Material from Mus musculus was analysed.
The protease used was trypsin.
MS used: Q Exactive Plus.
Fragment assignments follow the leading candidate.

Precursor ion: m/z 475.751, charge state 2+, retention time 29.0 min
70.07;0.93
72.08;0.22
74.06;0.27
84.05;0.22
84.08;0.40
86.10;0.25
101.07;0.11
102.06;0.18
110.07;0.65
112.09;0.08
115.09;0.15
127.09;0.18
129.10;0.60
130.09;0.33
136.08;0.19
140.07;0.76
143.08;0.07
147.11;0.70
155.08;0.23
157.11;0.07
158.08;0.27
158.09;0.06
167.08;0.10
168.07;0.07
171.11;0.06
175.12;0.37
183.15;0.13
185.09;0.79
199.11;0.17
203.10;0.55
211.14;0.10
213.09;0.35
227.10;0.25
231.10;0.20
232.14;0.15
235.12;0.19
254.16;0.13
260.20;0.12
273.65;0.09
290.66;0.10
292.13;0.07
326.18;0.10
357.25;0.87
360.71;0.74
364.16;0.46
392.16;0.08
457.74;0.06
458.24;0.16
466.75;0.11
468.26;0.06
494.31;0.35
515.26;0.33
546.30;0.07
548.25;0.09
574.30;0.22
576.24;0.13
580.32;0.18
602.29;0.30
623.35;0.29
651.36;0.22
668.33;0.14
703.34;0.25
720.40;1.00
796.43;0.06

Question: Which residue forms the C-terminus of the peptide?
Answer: Lysine [K].

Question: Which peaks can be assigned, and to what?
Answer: 147.11 (y1 +K), 260.20 (y2 +L), 357.25 (y3 +P), 494.31 (y4 +H), 623.35 (y5 +E), 720.40 (y6 +P), 360.71 (y6(2+)), 231.10 (b2 +ET), 129.10 (y1-H2O), 130.09 (y1-NH3), 213.09 (b2-H2O), 576.24 (b5-H2O), 102.06 (a1), 203.10 (a2), 466.75 (p-H2O(2+)), 171.11 (internal TP-CO), 183.15 (internal PL-CO), 199.11 (internal TP), 211.14 (internal PL), 227.10 (internal PE), 235.12 (internal HP), 364.16 (internal PEH), 574.30 (internal PEHPL), 70.07 (imm. P), 74.06 (imm. T), 84.05 (imm. E-H2O), 84.08 (imm. K-NH3), 86.10 (imm. L/I), 110.07 (imm. H)

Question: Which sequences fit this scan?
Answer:
  ETPEHPLK [confident]

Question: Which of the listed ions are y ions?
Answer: y1, y2, y3, y4, y5 and y6.

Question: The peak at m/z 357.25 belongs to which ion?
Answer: The ion at m/z 357.25 is y3, corresponding to the last 3 residues (PLK), charge 1+.

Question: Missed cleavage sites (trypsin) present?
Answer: No missed sites.

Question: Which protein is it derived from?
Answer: Cell cycle and apoptosis regulator protein 2 (Ccar2, Q8VDP4), residues 337 to 344.